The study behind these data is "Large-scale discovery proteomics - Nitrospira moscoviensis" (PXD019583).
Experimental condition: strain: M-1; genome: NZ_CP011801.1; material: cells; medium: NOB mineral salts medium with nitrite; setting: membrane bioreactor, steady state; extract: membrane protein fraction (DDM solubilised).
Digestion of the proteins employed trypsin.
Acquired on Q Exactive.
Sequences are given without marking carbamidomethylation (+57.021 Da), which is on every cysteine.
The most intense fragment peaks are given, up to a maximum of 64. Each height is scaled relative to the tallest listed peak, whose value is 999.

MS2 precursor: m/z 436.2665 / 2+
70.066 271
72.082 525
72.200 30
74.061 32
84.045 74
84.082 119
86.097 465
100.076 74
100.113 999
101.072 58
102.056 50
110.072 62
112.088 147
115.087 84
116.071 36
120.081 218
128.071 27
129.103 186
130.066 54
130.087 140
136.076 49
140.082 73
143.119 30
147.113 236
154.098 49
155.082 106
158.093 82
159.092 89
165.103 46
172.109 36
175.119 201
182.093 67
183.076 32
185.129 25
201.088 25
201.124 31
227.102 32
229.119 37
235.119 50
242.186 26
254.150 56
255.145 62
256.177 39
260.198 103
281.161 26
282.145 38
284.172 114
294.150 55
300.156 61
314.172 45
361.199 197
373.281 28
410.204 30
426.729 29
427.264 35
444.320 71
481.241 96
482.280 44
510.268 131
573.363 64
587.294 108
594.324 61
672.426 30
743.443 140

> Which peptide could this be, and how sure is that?
1) QAVEALLK, very strong, 99%

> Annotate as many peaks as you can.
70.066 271 n/a
72.082 525 imm(V)
72.200 30 n/a
74.061 32 n/a
84.045 74 imm(E-H2O)
84.082 119 imm(K-NH3)
86.097 465 imm(L/I)
100.076 74 n/a
100.113 999 n/a
101.072 58 a1
102.056 50 imm(E)
110.072 62 n/a
112.088 147 n/a
115.087 84 n/a
116.071 36 n/a
120.081 218 n/a
128.071 27 n/a
129.103 186 y1-H2O
130.066 54 n/a
130.087 140 y1-NH3
136.076 49 n/a
140.082 73 n/a
143.119 30 n/a
147.113 236 y1
154.098 49 n/a
155.082 106 n/a
158.093 82 n/a
159.092 89 n/a
165.103 46 n/a
172.109 36 a2
175.119 201 n/a
182.093 67 b2-H2O
183.076 32 b2-NH3
185.129 25 n/a
201.088 25 n/a
201.124 31 n/a
227.102 32 n/a
229.119 37 n/a
235.119 50 n/a
242.186 26 y2-H2O
254.150 56 n/a
255.145 62 n/a
256.177 39 n/a
260.198 103 y2
281.161 26 b3-H2O
282.145 38 b3-NH3
284.172 114 n/a
294.150 55 n/a
300.156 61 int(AVE)
314.172 45 int(EAL)
361.199 197 n/a
373.281 28 y3
410.204 30 b4-H2O
426.729 29 n/a
427.264 35 p-H2O^2
444.320 71 y4
481.241 96 b5-H2O
482.280 44 n/a
510.268 131 n/a
573.363 64 y5
587.294 108 n/a
594.324 61 b6-H2O
672.426 30 y6
743.443 140 n/a

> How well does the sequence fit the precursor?
With a calculated m/z of 436.2660, the error comes to +1.1 ppm.

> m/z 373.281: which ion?
Identity of m/z 373.281: y3 - the last 3 residues (LLK), charge 1+.

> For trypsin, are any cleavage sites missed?
No missed sites.